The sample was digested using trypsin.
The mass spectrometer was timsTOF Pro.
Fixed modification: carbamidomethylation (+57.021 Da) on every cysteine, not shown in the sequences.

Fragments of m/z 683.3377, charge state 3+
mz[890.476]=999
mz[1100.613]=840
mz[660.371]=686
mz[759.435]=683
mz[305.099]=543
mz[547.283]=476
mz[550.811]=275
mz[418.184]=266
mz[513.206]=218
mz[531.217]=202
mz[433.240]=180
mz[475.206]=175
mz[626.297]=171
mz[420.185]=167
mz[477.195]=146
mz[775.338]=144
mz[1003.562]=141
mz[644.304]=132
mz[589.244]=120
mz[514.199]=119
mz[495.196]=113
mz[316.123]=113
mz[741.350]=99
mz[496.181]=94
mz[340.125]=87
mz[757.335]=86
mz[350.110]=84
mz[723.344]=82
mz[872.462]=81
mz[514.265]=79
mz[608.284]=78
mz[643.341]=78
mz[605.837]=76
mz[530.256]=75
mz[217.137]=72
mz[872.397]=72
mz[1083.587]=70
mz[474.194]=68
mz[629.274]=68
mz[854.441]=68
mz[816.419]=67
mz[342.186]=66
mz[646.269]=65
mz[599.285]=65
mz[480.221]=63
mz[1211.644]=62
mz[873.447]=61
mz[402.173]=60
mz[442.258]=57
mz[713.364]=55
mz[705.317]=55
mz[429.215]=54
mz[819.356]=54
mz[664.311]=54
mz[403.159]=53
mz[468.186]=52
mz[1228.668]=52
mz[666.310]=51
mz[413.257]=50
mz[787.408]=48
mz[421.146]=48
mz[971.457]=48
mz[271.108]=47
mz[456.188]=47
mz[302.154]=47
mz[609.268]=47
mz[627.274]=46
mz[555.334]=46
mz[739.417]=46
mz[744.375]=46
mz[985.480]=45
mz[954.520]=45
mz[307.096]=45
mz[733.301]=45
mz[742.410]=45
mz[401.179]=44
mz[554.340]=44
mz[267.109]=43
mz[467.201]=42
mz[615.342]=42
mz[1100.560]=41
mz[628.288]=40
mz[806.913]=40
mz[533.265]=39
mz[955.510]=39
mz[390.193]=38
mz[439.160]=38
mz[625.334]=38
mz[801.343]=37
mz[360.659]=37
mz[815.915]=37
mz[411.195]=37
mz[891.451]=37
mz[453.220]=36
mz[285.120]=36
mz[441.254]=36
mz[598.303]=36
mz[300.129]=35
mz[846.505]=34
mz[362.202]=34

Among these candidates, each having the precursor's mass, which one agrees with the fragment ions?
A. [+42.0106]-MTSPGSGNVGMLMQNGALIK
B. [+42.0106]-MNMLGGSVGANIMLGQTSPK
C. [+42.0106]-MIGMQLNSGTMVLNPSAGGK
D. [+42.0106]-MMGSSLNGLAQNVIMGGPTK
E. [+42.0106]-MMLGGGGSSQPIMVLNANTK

Select E ([+42.0106]-MMLGGGGSSQPIMVLNANTK).

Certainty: almost certain
Peak identities:
mz,ion
890.476,y8
1100.613,y10
660.371,y6
759.435,y7
305.099,b2
547.283,y5
550.811,y10(2+)
418.184,b3
433.240,y4
475.206,b4
1003.562,y9
589.244,b6
872.462,y18(2+)
643.341,y6-NH3
605.837,y11-H2O(2+)
530.256,y5-NH3
1083.587,y10-NH3
816.419,y17(2+)+i
342.186,PIM internal
646.269,b7
1211.644,y11-NH3
873.447,y8-NH3
1228.668,y11
787.408,y16(2+)
302.154,MLG internal
733.301,b8
742.410,y7-NH3
401.179,NANT internal
554.340,PIMVL internal
806.913,y17-H2O(2+)
815.915,y17(2+)
441.254,PIMV internal
300.129,NAN internal
362.202,y3